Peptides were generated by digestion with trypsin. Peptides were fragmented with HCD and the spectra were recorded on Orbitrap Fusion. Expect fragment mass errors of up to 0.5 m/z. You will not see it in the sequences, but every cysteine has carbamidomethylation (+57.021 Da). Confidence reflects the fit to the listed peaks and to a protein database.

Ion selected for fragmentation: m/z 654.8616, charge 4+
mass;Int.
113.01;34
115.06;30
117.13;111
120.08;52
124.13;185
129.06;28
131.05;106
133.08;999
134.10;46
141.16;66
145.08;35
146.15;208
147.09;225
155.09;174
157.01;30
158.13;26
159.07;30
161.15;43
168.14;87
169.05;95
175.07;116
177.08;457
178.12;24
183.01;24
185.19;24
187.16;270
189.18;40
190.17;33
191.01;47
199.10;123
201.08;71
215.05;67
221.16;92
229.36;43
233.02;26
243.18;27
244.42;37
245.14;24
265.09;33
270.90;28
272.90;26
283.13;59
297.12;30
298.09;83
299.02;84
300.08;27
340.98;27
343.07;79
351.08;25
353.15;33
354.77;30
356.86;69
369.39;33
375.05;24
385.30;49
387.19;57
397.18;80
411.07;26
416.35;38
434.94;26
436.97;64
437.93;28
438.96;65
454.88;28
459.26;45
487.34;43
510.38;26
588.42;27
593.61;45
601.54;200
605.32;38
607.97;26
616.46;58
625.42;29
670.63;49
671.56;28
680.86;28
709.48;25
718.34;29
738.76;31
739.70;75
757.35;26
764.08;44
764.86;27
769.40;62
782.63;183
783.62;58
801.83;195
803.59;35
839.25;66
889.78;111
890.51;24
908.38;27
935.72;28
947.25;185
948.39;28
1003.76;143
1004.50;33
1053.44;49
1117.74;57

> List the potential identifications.
TIPAEVLDTLSVTREDFLEALKR
Estimated confidence: 99%

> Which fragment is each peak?
187.16 a_2 | 801.83 y_21 3+ | 947.25 y_16 2+ | 782.63 y_13 2+ | 1003.76 y_17 2+ | 175.07 y_1 | 889.78 y_15 2+ | 215.05 b_2 | 616.46 y_5 | 120.08 imm(F) | 487.34 y_4 | 416.35 y_3